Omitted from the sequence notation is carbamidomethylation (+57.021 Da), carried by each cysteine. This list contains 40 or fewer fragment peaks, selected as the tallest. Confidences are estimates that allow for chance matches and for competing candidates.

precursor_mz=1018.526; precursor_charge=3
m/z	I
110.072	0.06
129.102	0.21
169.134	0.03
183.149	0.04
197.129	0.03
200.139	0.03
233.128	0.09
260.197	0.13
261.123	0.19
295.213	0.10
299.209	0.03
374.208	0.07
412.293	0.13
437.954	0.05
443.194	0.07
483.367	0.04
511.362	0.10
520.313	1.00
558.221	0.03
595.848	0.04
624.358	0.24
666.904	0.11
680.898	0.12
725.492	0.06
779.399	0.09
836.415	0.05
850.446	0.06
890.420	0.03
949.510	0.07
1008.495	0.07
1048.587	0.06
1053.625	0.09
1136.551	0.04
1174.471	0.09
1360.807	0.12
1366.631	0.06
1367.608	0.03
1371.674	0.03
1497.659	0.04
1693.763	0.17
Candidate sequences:
* KALVVTIQEAHGLPVMDDQTQGSDPYIK	99%
Molecular formula: C134H217N35O44S; Theoretical neutral mass: 3052.5539 Da; Matched intensity: 85%; Bonds covered: 15 of 27; From protein: Synaptotagmin-11 (SYT11, Q9BT88); Taxon: Homo sapiens; Measured neutral mass: 3052.556 Da
Assignments:
110.072  imm. H
129.102  y1-H2O
169.134  internal-PV-CO
197.129  internal-PV
200.139  b2
233.128  internal-PY-CO
260.197  y2
261.123  internal-PY
295.213  b3-H2O
374.208  internal-PYI
412.293  b4
443.194  internal-PVMD
483.367  a5
511.362  b5
520.313  y4
558.221  internal-PVMDD
595.848  b11^2
624.358  b12^2
680.898  b13^2
725.492  b7
779.399  y7
890.420  y8-NH3
1008.495  y9
1053.625  b10
1136.551  y10
1360.807  b13
1366.631  y12
1497.659  y13
1693.763  y15

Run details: The sample was obtained from Homo sapiens. Digestion of the proteins employed trypsin. How were the ions fragmented? By HCD.